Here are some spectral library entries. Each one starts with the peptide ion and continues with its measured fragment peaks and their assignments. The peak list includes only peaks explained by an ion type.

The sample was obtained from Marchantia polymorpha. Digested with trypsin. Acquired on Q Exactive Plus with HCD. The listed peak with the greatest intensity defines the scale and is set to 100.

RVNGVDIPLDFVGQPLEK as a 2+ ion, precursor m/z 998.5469
> 101.071 12 = imm(Q)
> 120.080 42 = imm(F)
> 129.102 34 = y1-H2O+
> 130.086 7 = y1-NH3+
> 147.112 22 = y1+
> 183.149 15 = internal IP-CO
> 211.143 18 = internal IP
> 226.118 11 = internal QP
> 258.143 10 = y2-H2O+
> 276.154 20 = y2+
> 326.169 7 = internal DIP
> 340.186 15 = internal PLE
> 486.291 100 = y4+
> 526.311 7 = b5+
> 540.294 7 = b10++
> 613.823 13 = b11++
> 641.333 61 = b6+
> 663.350 9 = b12++
> 671.364 25 = y6+
> 754.419 52 = b7+
> 917.498 17 = y8+
> 989.517 17 = precursor-H2O++
> 1079.574 42 = b10+
> 1226.649 12 = b11+
> 1242.651 21 = y11+
> 1325.700 21 = b12+
> 1355.727 15 = y12+
> 1510.791 58 = b14+
> 1720.910 8 = b16+
Confidence in the match: 99%

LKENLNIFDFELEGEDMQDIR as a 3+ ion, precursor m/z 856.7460
> 102.055 15 = imm(E)
> 120.081 57 = imm(F)
> 175.118 26 = y1+
> 187.070 5 = internal EG
> 200.139 10 = internal NL-CO
> 215.139 12 = internal EL-CO
> 228.133 10 = internal NL
> 235.107 7 = internal FD-CO
> 243.133 15 = internal EL
> 263.102 14 = internal FD
> 277.116 11 = internal FE
> 288.202 51 = y2+
> 390.201 5 = internal FEL
> 392.144 7 = internal DFE
> 403.229 12 = y3+
> 410.169 5 = internal FDF
> 531.285 14 = y4+
> 539.212 5 = internal FDFE
> 544.294 4 = b9++
> 598.358 6 = b5+
> 662.327 20 = y5+
> 682.341 8 = b11++
> 695.367 6 = b6-NH3+
> 712.389 9 = b6+
> 738.883 5 = b12++
> 777.353 34 = y6+
> 825.482 14 = b7+
> 906.396 15 = y7+
> 945.403 5 = y8-H2O+
> 963.415 100 = y8+
> 972.558 8 = b8+
> 1074.457 10 = y9-H2O+
> 1075.442 6 = y9-NH3+
> 1087.574 15 = b9+
> 1092.458 48 = y9+
> 1205.544 20 = y10+
> 1334.571 6 = y11+
> 1363.684 19 = b11+
Confidence in the match: 98%

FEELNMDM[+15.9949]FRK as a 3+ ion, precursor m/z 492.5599
> 102.055 8 = imm(E)
> 104.053 4 = imm(M)
> 120.081 100 = imm(F)
> 129.102 4 = y1-H2O+
> 147.112 5 = y1+
> 215.138 13 = internal EL-CO
> 225.123 3 = internal EL-H2O
> 228.133 4 = internal LN
> 231.095 3 = internal EE-CO
> 243.133 3 = internal EL
> 249.122 28 = a2+
> 259.091 8 = internal EE
> 277.117 10 = b2+
> 339.164 5 = internal ELN-H2O
> 357.174 3 = internal ELN
> 422.192 3 = y6++
> 447.216 4 = y7-CH4SO++
> 450.281 3 = y3+
> 479.215 7 = y7++
> 533.319 4 = y4-CH4SO+
> 535.758 7 = y8++
> 568.278 3 = y9-CH4SO++
> 591.273 7 = y9-H2O++
> 597.314 5 = y4+
> 600.279 4 = y9++
> 648.344 7 = y5-CH4SO+
> 655.793 3 = y10-H2O++
> 664.801 3 = y10++
> 712.342 8 = y5+
> 779.385 4 = y6-CH4SO+
> 843.379 6 = y6+
> 893.421 7 = y7-CH4SO+
> 957.426 7 = y7+
Confidence in the match: 99%

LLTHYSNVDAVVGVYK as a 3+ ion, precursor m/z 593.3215
> 110.071 18 = imm(H)
> 129.102 42 = y1-H2O+
> 130.086 18 = y1-NH3+
> 136.075 56 = imm(Y)
> 147.113 35 = y1+
> 199.180 53 = a2+
> 227.174 23 = b2+
> 256.165 16 = internal VVG
> 286.140 15 = internal VDA
> 310.175 59 = y2+
> 466.266 62 = y4+
> 522.260 21 = b9++
> 565.334 100 = y5+
> 628.347 16 = b5+
> 664.403 42 = y6+
> 735.438 54 = y7+
> 811.406 26 = b7-H2O+
> 829.421 60 = b7+
> 832.452 14 = y8-H2O+
> 850.465 79 = y8+
> 1043.519 19 = b9+
> 1114.546 24 = b10+
Confidence in the match: 99%

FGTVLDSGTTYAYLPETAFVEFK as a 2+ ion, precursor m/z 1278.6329
> 120.081 8 = imm(F)
> 129.102 8 = y1-H2O+
> 136.075 7 = imm(Y)
> 147.112 6 = y1+
> 288.134 13 = b3-H2O+
> 294.181 12 = y2+
> 306.144 16 = b3+
> 371.226 7 = internal GTVL
> 376.185 4 = internal FVE
> 377.216 10 = a4+
> 387.202 15 = b4-H2O+
> 405.213 19 = b4+
> 423.223 9 = y3+
> 500.284 10 = b5-H2O+
> 522.288 12 = y4+
> 546.250 5 = internal PETAF
> 615.312 8 = b6-H2O+
> 633.314 7 = b6+
> 645.318 7 = internal PETAFV
> 669.356 12 = y5+
> 740.389 13 = y6+
> 841.433 8 = y7+
> 860.410 5 = b9-H2O+
> 878.416 4 = b9+
> 961.450 8 = b10-H2O+
> 1050.495 4 = y9-NH3+
> 1067.536 100 = y9+
> 1124.509 5 = b11-H2O+
> 1180.621 38 = y10+
> 1343.677 34 = y11+
> 1414.725 26 = y12+
> 1471.707 6 = b14-H2O+
> 1489.686 5 = b14+
> 1577.778 24 = y13+
> 1678.797 11 = y14+
> 1779.850 5 = y15+
> 1836.862 8 = y16+
Confidence in the match: 99%